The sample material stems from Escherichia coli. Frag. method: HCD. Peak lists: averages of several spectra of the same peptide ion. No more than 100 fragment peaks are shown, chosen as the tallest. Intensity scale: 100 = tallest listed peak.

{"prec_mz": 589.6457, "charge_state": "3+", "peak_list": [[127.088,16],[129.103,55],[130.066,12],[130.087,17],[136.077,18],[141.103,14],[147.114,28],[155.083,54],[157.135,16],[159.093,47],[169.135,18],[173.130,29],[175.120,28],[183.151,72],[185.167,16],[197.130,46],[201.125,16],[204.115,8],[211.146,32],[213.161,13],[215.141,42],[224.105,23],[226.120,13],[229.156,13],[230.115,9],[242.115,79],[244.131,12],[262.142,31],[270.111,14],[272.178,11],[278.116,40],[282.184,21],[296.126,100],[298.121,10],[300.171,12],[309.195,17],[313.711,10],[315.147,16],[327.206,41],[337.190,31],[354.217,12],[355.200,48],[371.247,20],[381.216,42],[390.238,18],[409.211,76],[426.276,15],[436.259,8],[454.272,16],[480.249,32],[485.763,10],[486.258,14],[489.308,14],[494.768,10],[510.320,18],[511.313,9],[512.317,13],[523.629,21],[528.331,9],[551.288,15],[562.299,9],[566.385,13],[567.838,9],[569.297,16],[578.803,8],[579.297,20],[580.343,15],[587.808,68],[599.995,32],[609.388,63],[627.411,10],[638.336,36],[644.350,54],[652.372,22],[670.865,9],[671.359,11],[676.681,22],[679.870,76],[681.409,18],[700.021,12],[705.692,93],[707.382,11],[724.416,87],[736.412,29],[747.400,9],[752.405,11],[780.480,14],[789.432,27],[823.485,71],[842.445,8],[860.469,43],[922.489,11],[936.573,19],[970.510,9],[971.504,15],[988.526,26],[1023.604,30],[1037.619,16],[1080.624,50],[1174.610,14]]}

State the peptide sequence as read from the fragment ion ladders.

For the precursor at m/z 589.6457 in charge state 3+, the neutral mass is 1765.915 Da.

y series, read from the C-terminus, starting from water plus a proton (19.018):
y1 147.114: +128.096 = K
y2 262.142: +115.028 = D
y3 390.238: +128.096 = K
y4 489.308: +99.070 = V
y5 652.372: +163.064 = Y
y6 789.432: +137.060 = H
y7 860.469: +71.037 = A
y8 988.526: +128.057 = Q
y9 1174.610: +186.084 = W
Step from the last y ion to MH+: 592.31 = a gap (residues unknown)

From a start of one proton (1.007), the b ions read from the N-terminal end:
b ion 296.126: +295.119 = a gap (residues unknown)
b ion 409.211: +113.085 = L/I
b ion 480.249: +71.038 = A

Between the cleavages of b 480.249 and y 1174.610, by the precursor mass: 113.07 = L/I

That gives <gap 295.119>LALWQAHYVKDK; these steps do not settle the rest. L = Leu or Ile.

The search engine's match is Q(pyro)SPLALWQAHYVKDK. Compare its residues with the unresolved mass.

The gap of 295.119 is Q(pyro)SP, calculated 295.117.
The peptide's calculated mass is 1765.915 Da.

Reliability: 0.99
Fragment annotation: 147.114 is y1, 262.142 is y2, 390.238 is y3, 489.308 is y4, 652.372 is y5, 789.432 is y6, 860.469 is y7, 988.526 is y8, 494.768 is y8^2, 1174.610 is y9, 587.808 is y9^2, 644.350 is y10^2, 679.870 is y11^2, 736.412 is y12^2, 523.629 is y13^3, 296.126 is b3, 409.211 is b4, 480.249 is b5, 129.103 is y1-H2O, 130.087 is y1-NH3, 244.131 is y2-H2O, 970.510 is y8-H2O, 971.504 is y8-NH3, 485.763 is y8-H2O^2, 486.258 is y8-NH3^2, 578.803 is y9-H2O^2, 579.297 is y9-NH3^2, 670.865 is y11-H2O^2, 671.359 is y11-NH3^2, 278.116 is b3-H2O, 381.216 is a4, 282.184 is internal PLA, 136.077 is imm. Y, 159.093 is imm. W